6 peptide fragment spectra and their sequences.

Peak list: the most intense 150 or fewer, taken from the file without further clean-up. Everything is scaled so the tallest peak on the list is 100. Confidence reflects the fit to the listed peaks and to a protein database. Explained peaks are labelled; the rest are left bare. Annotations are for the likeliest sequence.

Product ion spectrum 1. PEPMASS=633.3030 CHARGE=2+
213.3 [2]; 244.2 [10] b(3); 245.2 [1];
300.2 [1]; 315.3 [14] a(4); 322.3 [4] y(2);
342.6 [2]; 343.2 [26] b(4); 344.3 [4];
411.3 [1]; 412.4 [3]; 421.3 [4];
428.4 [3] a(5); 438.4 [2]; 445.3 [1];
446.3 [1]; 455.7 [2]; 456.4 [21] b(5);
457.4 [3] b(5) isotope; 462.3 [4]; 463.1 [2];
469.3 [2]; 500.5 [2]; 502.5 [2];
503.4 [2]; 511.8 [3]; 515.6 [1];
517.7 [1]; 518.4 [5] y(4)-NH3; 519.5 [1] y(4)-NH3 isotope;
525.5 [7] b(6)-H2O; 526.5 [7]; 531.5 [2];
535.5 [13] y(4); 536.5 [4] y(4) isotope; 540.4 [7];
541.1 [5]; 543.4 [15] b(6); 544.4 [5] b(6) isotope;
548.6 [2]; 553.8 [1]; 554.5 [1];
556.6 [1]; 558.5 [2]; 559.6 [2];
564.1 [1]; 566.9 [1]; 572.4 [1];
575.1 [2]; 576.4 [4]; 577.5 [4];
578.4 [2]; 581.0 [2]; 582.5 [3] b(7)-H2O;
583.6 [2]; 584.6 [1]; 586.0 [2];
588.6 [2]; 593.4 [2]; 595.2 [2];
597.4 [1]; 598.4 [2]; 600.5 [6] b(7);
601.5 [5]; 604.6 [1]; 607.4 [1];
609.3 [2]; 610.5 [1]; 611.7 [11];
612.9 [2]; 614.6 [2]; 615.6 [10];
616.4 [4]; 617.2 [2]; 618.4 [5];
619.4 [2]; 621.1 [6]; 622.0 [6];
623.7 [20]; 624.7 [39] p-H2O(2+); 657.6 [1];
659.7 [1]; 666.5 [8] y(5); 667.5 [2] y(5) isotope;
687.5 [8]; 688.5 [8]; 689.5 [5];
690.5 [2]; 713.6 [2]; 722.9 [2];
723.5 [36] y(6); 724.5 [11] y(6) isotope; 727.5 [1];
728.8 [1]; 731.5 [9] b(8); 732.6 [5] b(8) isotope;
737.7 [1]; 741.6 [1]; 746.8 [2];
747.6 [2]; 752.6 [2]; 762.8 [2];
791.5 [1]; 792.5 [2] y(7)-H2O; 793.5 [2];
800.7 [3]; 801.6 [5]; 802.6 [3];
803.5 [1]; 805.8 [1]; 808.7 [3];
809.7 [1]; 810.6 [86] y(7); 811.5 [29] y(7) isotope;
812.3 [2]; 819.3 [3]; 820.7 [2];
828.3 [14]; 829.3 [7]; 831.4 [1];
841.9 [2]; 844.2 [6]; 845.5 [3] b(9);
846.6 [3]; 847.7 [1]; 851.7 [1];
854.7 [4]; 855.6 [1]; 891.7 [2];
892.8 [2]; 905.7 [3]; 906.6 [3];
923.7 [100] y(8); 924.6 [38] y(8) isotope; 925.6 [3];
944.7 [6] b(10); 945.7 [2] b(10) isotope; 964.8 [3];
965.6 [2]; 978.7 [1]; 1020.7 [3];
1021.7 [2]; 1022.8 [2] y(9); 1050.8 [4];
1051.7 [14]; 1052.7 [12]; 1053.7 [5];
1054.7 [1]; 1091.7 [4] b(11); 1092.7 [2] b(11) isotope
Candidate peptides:
  DAGVISGMNVM(ox)R (0.99)
Mods: oxidation on M11; Chemical formula: C50H88N16O18S2; Precursor error: +0.8 ppm; Precursor neutral mass: 1264.591 Da

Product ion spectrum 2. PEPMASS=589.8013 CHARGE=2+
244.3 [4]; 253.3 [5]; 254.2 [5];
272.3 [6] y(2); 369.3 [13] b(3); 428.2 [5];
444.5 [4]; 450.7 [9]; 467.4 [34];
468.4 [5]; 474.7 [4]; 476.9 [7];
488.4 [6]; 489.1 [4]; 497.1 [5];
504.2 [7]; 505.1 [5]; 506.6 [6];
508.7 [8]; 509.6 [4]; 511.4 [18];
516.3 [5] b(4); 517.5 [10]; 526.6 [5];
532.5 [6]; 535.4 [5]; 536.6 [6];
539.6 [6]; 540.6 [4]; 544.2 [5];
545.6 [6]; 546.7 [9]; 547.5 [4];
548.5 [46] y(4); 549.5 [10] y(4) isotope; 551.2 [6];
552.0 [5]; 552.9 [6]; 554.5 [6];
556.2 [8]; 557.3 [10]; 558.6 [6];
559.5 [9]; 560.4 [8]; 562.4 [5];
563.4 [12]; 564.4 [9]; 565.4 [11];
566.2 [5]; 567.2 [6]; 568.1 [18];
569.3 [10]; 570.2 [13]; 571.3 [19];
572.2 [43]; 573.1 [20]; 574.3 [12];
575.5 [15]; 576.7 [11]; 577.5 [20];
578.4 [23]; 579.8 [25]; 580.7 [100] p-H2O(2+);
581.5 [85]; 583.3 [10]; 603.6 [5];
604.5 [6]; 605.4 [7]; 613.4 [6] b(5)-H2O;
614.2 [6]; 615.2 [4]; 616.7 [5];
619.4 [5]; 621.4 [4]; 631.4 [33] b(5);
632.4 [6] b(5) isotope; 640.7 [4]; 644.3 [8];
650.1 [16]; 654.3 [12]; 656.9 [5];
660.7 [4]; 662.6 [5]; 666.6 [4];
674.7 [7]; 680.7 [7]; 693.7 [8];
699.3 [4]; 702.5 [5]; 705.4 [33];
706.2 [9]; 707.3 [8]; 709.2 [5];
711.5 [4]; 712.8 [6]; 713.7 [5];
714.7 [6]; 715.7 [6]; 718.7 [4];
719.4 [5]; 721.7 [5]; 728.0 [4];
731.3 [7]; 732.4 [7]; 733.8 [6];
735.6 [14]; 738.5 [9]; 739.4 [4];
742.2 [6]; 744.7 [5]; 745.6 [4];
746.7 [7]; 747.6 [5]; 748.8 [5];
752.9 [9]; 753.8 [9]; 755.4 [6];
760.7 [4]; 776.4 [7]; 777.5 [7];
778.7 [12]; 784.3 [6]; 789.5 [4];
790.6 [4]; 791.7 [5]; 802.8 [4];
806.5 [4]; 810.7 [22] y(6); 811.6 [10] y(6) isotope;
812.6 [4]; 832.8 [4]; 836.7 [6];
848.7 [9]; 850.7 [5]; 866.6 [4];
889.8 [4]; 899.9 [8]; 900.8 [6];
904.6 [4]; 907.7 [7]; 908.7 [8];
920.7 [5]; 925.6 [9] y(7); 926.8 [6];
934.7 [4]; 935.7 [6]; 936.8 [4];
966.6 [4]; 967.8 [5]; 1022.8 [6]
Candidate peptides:
  RPDFDLYPR (0.90)
Mods: none; Chemical formula: C54H79N15O15; Precursor error: +0.0 ppm; Precursor neutral mass: 1177.588 Da

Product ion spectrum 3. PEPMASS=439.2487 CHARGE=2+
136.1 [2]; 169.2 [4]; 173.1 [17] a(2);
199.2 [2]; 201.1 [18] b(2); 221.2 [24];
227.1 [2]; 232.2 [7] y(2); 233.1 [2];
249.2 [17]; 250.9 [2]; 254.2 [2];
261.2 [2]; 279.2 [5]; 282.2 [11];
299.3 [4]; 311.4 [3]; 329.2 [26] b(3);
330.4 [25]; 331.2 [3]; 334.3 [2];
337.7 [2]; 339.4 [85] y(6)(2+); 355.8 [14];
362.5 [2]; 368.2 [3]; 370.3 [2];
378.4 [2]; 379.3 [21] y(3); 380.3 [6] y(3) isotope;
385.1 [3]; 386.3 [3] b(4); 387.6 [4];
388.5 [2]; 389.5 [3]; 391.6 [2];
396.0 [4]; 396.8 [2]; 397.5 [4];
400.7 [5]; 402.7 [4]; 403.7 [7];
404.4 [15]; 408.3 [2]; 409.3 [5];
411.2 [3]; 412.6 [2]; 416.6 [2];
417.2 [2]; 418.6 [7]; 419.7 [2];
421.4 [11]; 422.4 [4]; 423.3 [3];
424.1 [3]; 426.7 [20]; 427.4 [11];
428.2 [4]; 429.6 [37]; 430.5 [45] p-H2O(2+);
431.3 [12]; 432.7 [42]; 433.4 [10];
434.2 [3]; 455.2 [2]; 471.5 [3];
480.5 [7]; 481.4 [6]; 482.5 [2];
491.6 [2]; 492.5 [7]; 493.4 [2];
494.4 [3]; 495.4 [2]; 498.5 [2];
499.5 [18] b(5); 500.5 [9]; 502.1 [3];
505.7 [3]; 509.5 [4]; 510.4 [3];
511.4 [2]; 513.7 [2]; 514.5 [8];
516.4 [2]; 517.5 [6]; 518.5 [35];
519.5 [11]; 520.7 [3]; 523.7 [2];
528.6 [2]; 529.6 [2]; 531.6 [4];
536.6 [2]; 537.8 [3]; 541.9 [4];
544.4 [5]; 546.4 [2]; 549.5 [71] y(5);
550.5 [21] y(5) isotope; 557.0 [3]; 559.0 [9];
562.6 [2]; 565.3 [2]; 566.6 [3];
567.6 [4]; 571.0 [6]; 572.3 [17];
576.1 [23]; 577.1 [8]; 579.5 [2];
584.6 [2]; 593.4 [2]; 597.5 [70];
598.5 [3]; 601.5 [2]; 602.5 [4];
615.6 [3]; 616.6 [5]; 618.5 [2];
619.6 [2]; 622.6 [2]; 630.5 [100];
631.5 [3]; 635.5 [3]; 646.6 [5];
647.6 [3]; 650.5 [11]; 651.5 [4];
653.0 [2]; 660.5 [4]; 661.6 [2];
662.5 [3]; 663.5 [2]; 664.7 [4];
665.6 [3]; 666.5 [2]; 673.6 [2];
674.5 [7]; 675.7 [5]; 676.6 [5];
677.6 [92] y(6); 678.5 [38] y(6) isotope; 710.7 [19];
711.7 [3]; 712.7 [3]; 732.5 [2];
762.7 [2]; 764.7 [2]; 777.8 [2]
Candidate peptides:
  SIQGLFGR (0.99)
Mods: none; Chemical formula: C39H64N12O11; Precursor error: +1.2 ppm; Precursor neutral mass: 876.483 Da

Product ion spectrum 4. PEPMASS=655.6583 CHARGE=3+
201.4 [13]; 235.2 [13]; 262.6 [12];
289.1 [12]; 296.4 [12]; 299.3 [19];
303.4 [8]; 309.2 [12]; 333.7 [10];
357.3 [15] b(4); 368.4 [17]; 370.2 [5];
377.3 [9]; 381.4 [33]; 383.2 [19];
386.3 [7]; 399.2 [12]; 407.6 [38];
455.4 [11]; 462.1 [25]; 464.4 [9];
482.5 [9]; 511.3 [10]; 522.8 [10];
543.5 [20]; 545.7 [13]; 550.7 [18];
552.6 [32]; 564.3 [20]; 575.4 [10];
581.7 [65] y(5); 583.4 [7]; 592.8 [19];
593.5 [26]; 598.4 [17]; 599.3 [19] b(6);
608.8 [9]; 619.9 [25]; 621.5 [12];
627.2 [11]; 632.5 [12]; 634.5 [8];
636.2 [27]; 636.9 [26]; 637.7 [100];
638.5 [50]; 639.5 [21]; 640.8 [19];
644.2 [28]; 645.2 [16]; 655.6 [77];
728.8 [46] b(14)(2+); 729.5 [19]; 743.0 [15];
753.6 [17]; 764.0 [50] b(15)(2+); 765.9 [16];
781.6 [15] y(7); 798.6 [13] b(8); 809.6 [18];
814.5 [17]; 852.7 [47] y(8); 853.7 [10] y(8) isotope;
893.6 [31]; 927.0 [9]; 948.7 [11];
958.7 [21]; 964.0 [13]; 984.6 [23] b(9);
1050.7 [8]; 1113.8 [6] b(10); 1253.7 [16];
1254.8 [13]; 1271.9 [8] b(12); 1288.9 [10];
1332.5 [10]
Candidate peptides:
  LGADLEAQWEASLAAYEK (0.90)
Mods: none; Chemical formula: C88H133N21O30; Precursor error: +0.2 ppm; Precursor neutral mass: 1963.953 Da

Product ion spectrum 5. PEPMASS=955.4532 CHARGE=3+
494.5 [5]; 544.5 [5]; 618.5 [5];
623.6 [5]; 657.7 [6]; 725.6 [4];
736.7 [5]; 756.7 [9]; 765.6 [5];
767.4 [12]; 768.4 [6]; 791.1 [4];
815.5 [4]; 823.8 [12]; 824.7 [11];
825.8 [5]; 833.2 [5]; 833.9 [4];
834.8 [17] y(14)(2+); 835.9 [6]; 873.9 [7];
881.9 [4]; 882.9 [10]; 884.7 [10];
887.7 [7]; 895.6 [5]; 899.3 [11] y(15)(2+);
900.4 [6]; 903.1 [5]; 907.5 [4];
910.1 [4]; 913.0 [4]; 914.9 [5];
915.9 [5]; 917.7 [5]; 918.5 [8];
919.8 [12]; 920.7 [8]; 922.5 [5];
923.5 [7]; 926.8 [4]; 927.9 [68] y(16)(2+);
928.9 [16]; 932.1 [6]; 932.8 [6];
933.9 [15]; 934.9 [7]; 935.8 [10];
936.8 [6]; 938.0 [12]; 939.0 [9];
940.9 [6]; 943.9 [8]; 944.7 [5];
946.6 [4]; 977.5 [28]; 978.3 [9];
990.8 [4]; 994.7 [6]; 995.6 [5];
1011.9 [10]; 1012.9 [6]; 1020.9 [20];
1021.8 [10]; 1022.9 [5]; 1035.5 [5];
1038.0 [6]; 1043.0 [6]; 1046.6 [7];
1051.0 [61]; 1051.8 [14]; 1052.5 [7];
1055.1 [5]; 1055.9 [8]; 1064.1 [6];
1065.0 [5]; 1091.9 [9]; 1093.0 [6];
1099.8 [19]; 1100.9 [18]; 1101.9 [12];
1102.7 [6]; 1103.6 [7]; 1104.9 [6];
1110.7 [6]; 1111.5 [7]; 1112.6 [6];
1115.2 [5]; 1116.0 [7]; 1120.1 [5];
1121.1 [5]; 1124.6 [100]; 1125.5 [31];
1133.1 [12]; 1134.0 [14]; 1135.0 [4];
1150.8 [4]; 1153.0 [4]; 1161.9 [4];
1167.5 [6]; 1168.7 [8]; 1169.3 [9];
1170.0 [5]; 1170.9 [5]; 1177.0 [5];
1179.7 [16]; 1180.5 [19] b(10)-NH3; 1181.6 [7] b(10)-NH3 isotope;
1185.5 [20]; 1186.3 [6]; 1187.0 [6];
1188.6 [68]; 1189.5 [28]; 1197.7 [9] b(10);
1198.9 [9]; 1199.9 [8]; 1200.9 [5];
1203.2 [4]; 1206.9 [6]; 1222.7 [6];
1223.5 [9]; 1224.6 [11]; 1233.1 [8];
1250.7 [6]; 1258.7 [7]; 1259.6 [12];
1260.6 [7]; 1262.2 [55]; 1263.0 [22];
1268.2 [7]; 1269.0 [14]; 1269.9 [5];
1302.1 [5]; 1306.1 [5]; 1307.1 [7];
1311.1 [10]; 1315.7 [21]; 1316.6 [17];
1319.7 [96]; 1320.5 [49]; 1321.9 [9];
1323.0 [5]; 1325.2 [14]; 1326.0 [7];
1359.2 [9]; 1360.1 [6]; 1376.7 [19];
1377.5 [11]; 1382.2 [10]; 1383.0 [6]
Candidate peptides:
  LNDFQFFVGESMKDDATYVLAYYK (0.90)
Mods: none; Chemical formula: C134H190N28O40S; Precursor error: -1.3 ppm; Precursor neutral mass: 2863.338 Da

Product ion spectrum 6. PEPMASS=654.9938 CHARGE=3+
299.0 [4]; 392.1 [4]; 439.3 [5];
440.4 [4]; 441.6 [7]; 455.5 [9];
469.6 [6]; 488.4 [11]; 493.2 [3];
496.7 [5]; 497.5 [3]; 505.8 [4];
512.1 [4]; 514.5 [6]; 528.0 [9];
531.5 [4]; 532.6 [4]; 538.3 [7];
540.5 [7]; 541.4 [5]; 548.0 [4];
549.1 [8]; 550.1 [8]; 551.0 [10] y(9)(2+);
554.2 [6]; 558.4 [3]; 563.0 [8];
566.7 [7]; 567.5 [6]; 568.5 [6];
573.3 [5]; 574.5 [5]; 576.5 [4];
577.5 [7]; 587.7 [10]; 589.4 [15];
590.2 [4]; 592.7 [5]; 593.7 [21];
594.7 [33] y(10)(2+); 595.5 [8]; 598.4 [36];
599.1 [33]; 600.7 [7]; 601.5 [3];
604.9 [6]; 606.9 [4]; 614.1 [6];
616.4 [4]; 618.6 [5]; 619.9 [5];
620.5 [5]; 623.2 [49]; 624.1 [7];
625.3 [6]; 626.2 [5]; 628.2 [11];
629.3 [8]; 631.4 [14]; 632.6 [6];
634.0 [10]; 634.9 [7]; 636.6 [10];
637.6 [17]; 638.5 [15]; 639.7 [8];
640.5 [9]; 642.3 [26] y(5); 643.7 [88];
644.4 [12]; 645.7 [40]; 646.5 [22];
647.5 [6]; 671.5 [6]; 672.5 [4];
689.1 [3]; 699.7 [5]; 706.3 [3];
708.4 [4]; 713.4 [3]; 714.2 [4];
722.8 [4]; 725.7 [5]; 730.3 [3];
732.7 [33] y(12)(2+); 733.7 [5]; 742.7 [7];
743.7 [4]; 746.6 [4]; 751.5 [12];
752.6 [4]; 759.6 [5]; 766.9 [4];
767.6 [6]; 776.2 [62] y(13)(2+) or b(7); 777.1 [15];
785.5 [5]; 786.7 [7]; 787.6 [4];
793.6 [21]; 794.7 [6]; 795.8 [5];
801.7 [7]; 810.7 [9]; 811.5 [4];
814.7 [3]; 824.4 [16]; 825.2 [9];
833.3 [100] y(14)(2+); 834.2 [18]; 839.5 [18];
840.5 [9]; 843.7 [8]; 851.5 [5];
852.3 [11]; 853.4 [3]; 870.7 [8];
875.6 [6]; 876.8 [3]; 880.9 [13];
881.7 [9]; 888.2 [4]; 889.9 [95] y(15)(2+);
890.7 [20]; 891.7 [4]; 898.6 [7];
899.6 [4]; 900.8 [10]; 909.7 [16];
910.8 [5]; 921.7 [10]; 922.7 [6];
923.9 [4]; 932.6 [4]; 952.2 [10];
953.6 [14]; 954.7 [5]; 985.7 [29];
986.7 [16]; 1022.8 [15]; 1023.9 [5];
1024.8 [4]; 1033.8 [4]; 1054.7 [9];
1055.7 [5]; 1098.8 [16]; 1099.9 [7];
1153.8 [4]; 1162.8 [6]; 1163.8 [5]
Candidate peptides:
  ANLNSYLSYHTGQPLER (0.85)
  another sequence or form (0.15)
Mods: none; Chemical formula: C86H131N25O28; Precursor error: +0.0 ppm; Precursor neutral mass: 1961.960 Da

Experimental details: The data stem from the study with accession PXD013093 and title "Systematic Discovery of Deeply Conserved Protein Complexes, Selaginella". Organism(s): Selaginella moellendorffii. Enzyme used for proteolysis: trypsin. The instrument used was Orbitrap Fusion Lumos. Fragment tolerance: 0.5 m/z.